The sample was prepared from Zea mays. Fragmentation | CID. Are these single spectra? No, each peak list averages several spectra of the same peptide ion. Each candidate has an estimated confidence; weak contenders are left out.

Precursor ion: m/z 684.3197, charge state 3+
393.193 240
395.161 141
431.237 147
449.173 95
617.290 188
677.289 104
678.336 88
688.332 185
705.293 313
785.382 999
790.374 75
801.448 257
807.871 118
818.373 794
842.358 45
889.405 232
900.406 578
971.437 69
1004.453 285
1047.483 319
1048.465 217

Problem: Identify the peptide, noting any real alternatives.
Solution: EHQFYLWFDPAADFHK
Match confidence: secure

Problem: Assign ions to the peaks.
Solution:
mz,ion
393.193,y7^2
395.161,b3
431.237,y3
449.173,internal WFD
617.290,y5
677.289,a5
688.332,y6
705.293,b5
785.382,y7
790.374,a6
818.373,b6
900.406,y8
1004.453,b7
1047.483,y9

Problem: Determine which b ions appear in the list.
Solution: b3, b5, b6 and b7.

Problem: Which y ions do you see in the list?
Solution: y3, y5, y6, y7, y8 and y9.

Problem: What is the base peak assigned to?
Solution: Assignment for m/z 785.382: y7, i.e. the last 7 residues (PAADFHK), charge 1+.